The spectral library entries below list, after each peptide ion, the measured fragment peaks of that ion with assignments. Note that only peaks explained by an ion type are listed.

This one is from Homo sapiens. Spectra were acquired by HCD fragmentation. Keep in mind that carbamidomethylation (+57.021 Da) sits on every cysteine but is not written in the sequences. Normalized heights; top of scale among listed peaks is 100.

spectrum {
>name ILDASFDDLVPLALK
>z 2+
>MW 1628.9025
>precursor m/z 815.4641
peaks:
120.081,21 "imm F" | 129.102,9 "y1-H2O" |
147.113,11 "y1" | 159.076,6 "AS internal" |
183.149,9 "PL-CO internal" | 185.128,5 "LA internal" |
187.071,6 "DA internal" | 199.180,56 "a2" |
201.123,12 "LD-CO internal" | 211.144,14 "PL internal" |
227.175,23 "b2" | 229.118,15 "LD internal" |
256.092,8 "DAS-H2O internal" | 260.197,12 "y2" |
274.103,7 "DAS internal" | 282.181,36 "PLA internal" |
300.155,9 "LDA internal" | 331.233,15 "y3" |
342.202,30 "b3" | 344.144,8 "DDL internal" |
378.130,5 "FDD internal" | 395.265,13 "PLAL internal" |
465.162,6 "SFDD internal" | 541.370,100 "y5" |
640.436,11 "y6" | 753.524,6 "y7" |
868.554,6 "y8" | 983.583,10 "y9" |
1130.644,7 "y10" | 1217.671,7 "y11" |
1403.741,6 "y13"
}
Certainty: 99%

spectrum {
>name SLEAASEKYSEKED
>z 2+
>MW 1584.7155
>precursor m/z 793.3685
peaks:
173.129,100 "a2" | 201.088,12 "EA internal" |
201.124,81 "b2" | 245.077,21 "y2-H2O" |
263.088,4 "y2" | 330.166,34 "b3" |
383.191,5 "b4-H2O" | 391.184,24 "y3" |
401.204,21 "b4" | 454.227,4 "b5-H2O" |
508.240,5 "SEKY internal" | 607.257,11 "y5" |
628.787,12 "y11++" | 684.301,11 "y12-H2O++" |
693.307,26 "y12++" | 717.837,8 "b13-H2O++" |
726.845,24 "b13++" | 770.324,16 "y6" |
784.358,15 "p-H2O++" | 898.413,11 "y7" |
979.492,8 "b9" | 1027.450,7 "y8" |
1066.497,4 "b10" | 1114.492,30 "y9" |
1185.525,24 "y10" | 1195.556,22 "b11" |
1256.571,21 "y11" | 1323.624,4 "b12" |
1385.586,14 "y12"
}
Certainty: 99%

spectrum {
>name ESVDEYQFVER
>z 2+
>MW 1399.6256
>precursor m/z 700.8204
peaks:
102.055,18 "a1" | 136.076,18 "imm Y" |
159.113,15 "SV-CO internal" | 175.119,47 "y1" |
187.108,14 "SV internal" | 189.087,16 "a2" |
199.071,39 "b2-H2O" | 215.102,17 "VD internal" |
217.082,33 "b2" | 245.077,40 "DE internal" |
298.140,27 "b3-H2O" | 304.161,30 "y2" |
344.144,12 "VDE internal" | 403.230,22 "y3" |
413.167,29 "b4-H2O" | 542.210,14 "b5-H2O" |
550.299,55 "y4" | 661.332,13 "y5-NH3" |
678.356,55 "y5" | 841.422,83 "y6" |
953.441,18 "y7-NH3" | 970.462,45 "y7" |
1085.491,100 "y8" | 1184.557,23 "y9"
}
Certainty: 99%

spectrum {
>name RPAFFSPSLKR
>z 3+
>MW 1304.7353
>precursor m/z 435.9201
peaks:
120.081,100 "imm F" | 169.098,4 "PA internal" |
175.120,54 "y1" | 286.189,4 "y2-NH3" |
300.696,35 "y5++" | 303.214,13 "y2" |
325.199,16 "b3" | 344.212,10 "y6++" |
353.690,6 "b6++" | 416.300,15 "y3" |
444.272,24 "a4" | 472.268,82 "b4" |
485.323,4 "y4-H2O" | 503.332,52 "y4" |
582.373,7 "y5-H2O" | 591.341,23 "a5" |
600.385,99 "y5" | 619.337,48 "b5" |
678.373,15 "a6" | 687.416,23 "y6" |
706.370,28 "b6"
}
Certainty: 99%

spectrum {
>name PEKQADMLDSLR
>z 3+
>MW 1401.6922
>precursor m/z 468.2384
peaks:
175.119,30 "y1" | 199.108,12 "a2" |
201.123,8 "SL internal" | 227.103,9 "b2" |
288.202,14 "y2" | 335.164,17 "b6++" |
375.235,46 "y3" | 490.262,100 "y4" |
554.291,7 "b5" | 603.345,55 "y5" |
669.316,12 "b6" | 734.387,25 "y6" |
800.356,8 "b7" | 849.405,8 "y7" |
920.442,7 "y8"
}
Certainty: 99%